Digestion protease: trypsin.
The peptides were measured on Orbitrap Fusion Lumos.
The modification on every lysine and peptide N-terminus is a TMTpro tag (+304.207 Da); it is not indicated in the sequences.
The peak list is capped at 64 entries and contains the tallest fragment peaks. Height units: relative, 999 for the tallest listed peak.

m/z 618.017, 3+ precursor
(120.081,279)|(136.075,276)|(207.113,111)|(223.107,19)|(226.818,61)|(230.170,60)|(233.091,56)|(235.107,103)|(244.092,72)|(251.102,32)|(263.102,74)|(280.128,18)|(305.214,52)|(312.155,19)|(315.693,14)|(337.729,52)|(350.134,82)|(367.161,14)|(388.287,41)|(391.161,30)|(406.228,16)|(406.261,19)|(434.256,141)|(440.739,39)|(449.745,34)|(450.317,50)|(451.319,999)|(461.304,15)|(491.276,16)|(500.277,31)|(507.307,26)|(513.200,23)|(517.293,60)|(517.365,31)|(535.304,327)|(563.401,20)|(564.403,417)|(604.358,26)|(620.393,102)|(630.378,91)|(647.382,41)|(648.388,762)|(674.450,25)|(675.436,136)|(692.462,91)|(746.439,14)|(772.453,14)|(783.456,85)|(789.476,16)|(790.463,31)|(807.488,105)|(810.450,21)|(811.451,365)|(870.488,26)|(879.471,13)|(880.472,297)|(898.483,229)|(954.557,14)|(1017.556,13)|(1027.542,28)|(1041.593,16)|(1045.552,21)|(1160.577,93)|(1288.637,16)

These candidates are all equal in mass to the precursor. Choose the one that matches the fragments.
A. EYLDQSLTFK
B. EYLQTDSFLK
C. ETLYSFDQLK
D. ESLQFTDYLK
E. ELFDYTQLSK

Final answer: C, ETLYSFDQLK. Matched b and y ions per candidate: 2 for A, 4 for B, 14 for C, 4 for D and 2 for E.

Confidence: confident
Matched peaks: {"120.081": "immonium F", "136.075": "immonium Y", "207.113": "SF-CO internal", "223.107": "YS-CO internal", "233.091": "YS-H2O internal", "235.107": "SF internal", "244.092": "DQ internal", "251.102": "YS internal", "263.102": "FD internal", "305.214": "intact tag", "350.134": "SFD internal", "391.161": "FDQ internal", "406.261": "a1", "434.256": "b1", "451.319": "y1", "507.307": "a2", "513.200": "YSFD internal", "517.293": "b2-H2O", "535.304": "b2", "564.403": "y2", "620.393": "a3", "630.378": "b3-H2O", "648.388": "b3", "674.450": "y3-H2O", "675.436": "y3-NH3", "692.462": "y3", "783.456": "a4", "789.476": "y4-H2O", "790.463": "y4-NH3", "807.488": "y4", "811.451": "b4", "870.488": "a5", "880.472": "b5-H2O", "898.483": "b5", "954.557": "y5", "1017.556": "a6", "1027.542": "b6-H2O", "1041.593": "y6", "1045.552": "b6", "1160.577": "b7", "1288.637": "b8"}